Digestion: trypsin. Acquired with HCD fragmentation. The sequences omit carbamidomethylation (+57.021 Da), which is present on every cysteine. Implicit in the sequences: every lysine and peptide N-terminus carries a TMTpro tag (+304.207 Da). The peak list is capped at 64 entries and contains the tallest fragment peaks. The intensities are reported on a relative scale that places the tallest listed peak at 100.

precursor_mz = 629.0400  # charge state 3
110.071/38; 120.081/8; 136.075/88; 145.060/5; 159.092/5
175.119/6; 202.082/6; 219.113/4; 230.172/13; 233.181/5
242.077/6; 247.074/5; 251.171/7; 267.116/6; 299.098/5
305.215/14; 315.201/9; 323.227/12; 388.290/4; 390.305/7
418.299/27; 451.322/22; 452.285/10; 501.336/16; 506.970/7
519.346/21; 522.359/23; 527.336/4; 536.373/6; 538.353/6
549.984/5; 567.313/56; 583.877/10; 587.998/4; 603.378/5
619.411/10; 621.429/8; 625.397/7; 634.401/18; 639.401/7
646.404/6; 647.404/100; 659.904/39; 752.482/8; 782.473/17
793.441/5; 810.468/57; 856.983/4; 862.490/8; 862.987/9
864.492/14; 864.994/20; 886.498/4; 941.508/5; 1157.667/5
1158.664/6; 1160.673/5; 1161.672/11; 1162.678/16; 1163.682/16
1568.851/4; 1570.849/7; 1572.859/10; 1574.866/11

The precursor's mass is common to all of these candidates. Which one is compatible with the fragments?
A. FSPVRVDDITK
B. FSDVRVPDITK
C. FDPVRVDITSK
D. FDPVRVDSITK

The answer is FDPVRVDITSK, option C.

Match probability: 99%
Peak annotations: [(567.313, "b2"), (659.904, "y9^2+"), (451.322, "y1"), (305.215, "tag ion"), (452.285, "b1"), (752.482, "y4"), (120.081, "Imm-F"), (639.401, "y3"), (538.353, "y2")]